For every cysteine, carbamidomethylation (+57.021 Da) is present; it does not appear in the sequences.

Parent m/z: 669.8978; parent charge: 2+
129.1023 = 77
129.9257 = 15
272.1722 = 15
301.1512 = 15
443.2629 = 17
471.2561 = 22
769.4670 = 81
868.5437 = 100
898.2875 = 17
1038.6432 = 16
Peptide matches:
  KGDAVVGAIKQPR	high, 90%
Modified residues: none; Elemental formula: C58H103N19O17; Precursor error: +2.3 ppm; Bond coverage: 4 of 12; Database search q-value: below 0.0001; Precursor neutral mass: 1337.781 Da
Matched peaks: 272.1722 -> y2; 769.4670 -> y7; 868.5437 -> y8; 1038.6432 -> y10; 301.1512 -> b3; 471.2561 -> b5; 443.2629 -> a5

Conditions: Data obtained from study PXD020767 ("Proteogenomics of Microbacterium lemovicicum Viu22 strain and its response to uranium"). The sample is from Microbacterium sp. LEw-1055. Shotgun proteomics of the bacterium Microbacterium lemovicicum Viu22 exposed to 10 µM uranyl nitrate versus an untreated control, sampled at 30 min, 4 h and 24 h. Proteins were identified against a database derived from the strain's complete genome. Conditions of this sample: strain: Viu22. Protease used: trypsin. Instrument = Q Exactive HF.